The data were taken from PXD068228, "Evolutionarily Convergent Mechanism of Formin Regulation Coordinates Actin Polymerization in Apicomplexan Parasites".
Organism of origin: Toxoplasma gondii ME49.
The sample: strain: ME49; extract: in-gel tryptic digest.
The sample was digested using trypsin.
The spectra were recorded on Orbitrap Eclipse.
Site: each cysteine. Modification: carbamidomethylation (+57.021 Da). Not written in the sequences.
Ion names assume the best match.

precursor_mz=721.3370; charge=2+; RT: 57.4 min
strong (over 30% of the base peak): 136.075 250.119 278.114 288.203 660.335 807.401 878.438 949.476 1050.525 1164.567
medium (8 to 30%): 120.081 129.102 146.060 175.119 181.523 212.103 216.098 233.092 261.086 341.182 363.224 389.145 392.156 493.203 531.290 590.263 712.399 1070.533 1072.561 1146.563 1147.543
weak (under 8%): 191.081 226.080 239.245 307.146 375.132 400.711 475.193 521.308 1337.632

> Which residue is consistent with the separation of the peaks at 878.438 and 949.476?
The step is 71.038; alanine (A) has residue mass 71.037 and matches it.

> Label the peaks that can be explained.
878.44 y7, 1164.57 y10, 949.48 y8, 250.12 a2, 1050.53 y9, 807.40 y6, 288.20 y2, 660.34 y5, 136.08 imm Y, 278.11 b2, 1147.54 y10-NH3, 531.29 y4, 175.12 y1, 216.10 internal NT, 120.08 imm F, 261.09 b2-NH3, 1146.56 y10-H2O, 493.20 b4, 392.16 b3, 475.19 b4-H2O, 375.13 b3-NH3

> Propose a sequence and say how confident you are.
NYNTAAFEQDLR, 0.99

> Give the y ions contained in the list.
y1, y2, y4, y5, y6, y7, y8, y9 and y10.

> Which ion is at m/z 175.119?
The ion at m/z 175.119 is y1, corresponding to the last residue (R), charge 1+.

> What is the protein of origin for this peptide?
Dynein heavy chain, cytoplasmic (TGME49_294550, S8FCG7), residues 3133 to 3144.

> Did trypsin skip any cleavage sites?
No, none.